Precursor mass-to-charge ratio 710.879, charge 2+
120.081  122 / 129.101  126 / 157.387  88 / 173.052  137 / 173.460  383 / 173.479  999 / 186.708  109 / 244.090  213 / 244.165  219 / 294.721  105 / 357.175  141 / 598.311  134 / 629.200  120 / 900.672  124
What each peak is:
| m/z | ion |
|---|---|
| 244.165 | y2 +PK |
| 173.052 | b1 +[Carbamyl]-E |
| 244.090 | b2 +A |
| 357.175 | b3 +L |
| 598.311 | b5 +QL |
| 129.101 | y1-H2O |
Top candidate: [Carbamyl]-EALQLMATYLPK
Estimated confidence: low
Measured neutral mass: 1419.743 Da

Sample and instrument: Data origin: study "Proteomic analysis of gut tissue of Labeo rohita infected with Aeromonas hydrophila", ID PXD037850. The sample was obtained from Labeo rohita. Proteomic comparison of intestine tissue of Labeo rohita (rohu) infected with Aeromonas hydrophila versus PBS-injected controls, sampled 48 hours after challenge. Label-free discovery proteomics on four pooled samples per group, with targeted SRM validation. The digesting enzyme was trypsin. Data were collected with HCD fragmentation on Orbitrap Fusion.